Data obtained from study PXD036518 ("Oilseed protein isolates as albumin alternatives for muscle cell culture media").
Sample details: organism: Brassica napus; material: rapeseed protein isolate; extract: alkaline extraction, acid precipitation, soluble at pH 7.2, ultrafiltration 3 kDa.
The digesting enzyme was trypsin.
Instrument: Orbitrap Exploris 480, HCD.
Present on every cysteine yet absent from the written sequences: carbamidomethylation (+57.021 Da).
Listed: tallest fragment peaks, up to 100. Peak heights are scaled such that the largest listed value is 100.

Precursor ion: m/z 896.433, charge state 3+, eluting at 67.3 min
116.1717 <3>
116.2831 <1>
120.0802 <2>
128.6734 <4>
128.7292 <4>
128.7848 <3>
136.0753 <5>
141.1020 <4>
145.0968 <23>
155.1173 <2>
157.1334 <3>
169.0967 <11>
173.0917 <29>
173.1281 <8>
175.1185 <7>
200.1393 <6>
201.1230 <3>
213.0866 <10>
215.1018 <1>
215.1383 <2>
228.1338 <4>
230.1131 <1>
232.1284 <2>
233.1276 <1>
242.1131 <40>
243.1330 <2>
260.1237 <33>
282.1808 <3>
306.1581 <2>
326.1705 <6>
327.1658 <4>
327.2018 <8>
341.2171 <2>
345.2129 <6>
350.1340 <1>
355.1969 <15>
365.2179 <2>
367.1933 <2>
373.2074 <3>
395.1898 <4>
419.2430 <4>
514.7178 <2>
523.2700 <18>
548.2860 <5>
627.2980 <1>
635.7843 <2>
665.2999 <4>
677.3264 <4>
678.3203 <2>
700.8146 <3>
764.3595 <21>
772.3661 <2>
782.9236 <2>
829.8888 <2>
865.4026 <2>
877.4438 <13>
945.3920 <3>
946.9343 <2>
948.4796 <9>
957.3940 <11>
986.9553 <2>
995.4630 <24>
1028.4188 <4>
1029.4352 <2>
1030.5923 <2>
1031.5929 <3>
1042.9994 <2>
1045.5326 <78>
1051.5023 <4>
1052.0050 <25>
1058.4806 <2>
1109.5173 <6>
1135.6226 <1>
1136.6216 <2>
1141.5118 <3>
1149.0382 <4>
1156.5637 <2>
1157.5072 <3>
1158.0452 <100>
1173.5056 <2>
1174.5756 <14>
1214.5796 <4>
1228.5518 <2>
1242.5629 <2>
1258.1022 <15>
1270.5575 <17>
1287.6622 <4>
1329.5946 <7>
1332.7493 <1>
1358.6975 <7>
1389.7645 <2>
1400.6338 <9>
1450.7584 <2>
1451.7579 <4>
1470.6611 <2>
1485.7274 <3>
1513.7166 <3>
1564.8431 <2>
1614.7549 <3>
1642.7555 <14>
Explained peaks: none
Putative peptide: unassigned
Precursor neutral mass: 2686.277 Da